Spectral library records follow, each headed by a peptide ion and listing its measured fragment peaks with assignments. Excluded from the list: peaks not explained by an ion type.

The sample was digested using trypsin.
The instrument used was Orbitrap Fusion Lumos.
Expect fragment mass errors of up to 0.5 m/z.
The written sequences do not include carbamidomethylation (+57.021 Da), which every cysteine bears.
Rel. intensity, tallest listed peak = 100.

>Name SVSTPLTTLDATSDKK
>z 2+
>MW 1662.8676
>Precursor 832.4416
MZ	Abund (%)	Ion
147.14	5	y1
159.10	100	a2
187.14	80	b2
256.16	46	b3-H2O
274.07	18	b3
275.20	24	y2
357.10	27	b4-H2O
390.13	8	y3
477.22	16	y4
540.27	5	y10²⁺
578.26	11	y5
585.35	4	b6
631.42	6	y6-H2O
636.34	9	y12-H2O²⁺
645.34	55	y12²⁺
649.27	32	y6
695.90	6	y13²⁺
746.41	4	y7-H2O
764.36	28	y7
877.37	14	y8
978.45	10	y9
1015.45	5	b10
1289.59	13	y12
$$$$
Reliability: 0.99

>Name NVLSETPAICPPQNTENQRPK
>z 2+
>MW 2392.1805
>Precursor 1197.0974
MZ	Abund (%)	Ion
186.09	100	a2
214.15	92	b2
299.29	35	a3
327.23	88	b3
383.24	36	y3-NH3
396.21	25	b4-H2O
400.26	20	y3
414.10	43	b4
525.13	19	b5-H2O
626.34	31	b6-H2O
642.36	31	y5
644.27	28	b6
655.12	99	y11²⁺
771.34	22	y6
772.42	9	y6 M+1
795.24	15	b8-NH3
812.49	21	b8
875.65	48	y15²⁺
1308.78	13	y11
1309.65	11	y11 M+1
1733.88	13	b16-H2O
$$$$
Reliability: 0.99